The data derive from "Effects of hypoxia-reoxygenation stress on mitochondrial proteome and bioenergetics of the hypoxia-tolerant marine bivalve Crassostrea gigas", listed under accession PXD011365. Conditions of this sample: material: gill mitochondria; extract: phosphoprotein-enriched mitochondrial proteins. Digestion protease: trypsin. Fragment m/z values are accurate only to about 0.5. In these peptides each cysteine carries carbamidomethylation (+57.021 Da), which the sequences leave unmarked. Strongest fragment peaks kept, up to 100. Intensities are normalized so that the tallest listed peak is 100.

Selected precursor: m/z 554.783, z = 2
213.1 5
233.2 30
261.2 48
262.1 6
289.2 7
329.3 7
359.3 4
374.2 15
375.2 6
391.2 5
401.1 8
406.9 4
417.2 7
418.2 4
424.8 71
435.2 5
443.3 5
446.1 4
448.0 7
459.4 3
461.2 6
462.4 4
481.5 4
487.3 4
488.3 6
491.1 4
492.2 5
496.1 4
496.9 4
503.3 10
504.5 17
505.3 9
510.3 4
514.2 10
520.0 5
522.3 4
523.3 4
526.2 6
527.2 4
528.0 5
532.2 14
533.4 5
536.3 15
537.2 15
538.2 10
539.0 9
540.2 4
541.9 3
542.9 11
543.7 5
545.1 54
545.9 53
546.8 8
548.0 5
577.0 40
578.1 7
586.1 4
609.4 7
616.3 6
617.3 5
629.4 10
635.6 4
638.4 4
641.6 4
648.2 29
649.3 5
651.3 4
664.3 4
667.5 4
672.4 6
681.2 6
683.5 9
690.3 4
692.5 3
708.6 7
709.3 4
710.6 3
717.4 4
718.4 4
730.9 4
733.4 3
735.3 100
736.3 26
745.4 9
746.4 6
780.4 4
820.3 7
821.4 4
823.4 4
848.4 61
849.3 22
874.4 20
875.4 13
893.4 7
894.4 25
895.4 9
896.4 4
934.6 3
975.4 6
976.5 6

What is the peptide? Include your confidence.
FLISACQGGR (very high)

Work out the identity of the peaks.
a2+ 233.2 | b2+ 261.2 | b3+ 374.2 | y4+ 417.2 | y8++ 424.8 | b4-H2O+ 443.3 | b4+ 461.2 | b5-H2O+ 514.2 | b5+ 532.2 | b5+ isotope 533.4 | y5+ 577.0 | y5+ isotope 578.1 | y6+ 648.2 | y6+ isotope 649.3 | y7+ 735.3 | y7+ isotope 736.3 | b7+ 820.3 | b7+ isotope 821.4 | y8+ 848.4 | y8+ isotope 849.3

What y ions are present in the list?
y4, y5, y6, y7 and y8.

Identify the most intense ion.
The ion y7+ accounts for m/z 735.3: the last 7 residues (SACQGGR), charge 1+.

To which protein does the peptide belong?
Annexin (CGI_10019493, K1RTF1), residues 403 to 412 (shared; other genes: 4).

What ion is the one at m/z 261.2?
The ion observed at m/z 261.2 is b2+. It represents the first 2 residues (FL), charge 1+.